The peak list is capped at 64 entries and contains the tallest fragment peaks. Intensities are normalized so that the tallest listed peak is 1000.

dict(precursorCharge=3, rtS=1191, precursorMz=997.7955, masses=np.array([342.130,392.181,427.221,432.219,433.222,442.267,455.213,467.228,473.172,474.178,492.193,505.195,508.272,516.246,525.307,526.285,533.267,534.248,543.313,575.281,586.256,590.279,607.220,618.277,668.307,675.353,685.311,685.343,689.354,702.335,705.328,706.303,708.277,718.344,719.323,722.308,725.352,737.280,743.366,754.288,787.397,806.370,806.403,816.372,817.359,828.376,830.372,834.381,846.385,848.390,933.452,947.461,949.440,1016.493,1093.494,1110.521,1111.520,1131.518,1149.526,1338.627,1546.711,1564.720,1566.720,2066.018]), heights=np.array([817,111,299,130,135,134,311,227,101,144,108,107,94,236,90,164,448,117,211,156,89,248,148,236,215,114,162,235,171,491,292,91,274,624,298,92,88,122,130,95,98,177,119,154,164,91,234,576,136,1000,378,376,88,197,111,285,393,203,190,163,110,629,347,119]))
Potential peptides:
1) QVTLTC(+57.02)MVTDFMPEDIYVEWTNNGK | 99%
Molecular formula: C131H199N31O43S3
Calculated monoisotopic mass: 2990.3500 Da
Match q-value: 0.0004
Explained peaks: 432.219 -> y4 | 533.267 -> y5 | 848.390 -> y7 | 947.461 -> y8 | 1110.521 -> y9 | 1338.627 -> y11 | 1564.720 -> y13 | 442.267 -> b4 | 543.313 -> b5 | 834.381 -> b7 | 933.452 -> b8 | 1149.526 -> b10 | 516.246 -> y5-NH3 | 830.372 -> y7-H2O | 1093.494 -> y9-NH3 | 1546.711 -> y13-H2O | 525.307 -> b5-H2O | 526.285 -> b5-NH3 | 816.372 -> b7-H2O | 817.359 -> b7-NH3 | 1016.493 -> b9-H2O | 1131.518 -> b10-H2O | 342.130 -> int. PED | 392.181 -> int. DIY | 455.213 -> int. PEDI | 473.172 -> int. MPED | 492.193 -> int. TC(+57.02)MV | 618.277 -> int. PEDIY | 1111.520 -> y9 iso1

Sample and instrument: organism=Saccharomyces cerevisiae. Sample conditions: genotype: wild type. Digestion enzyme: trypsin.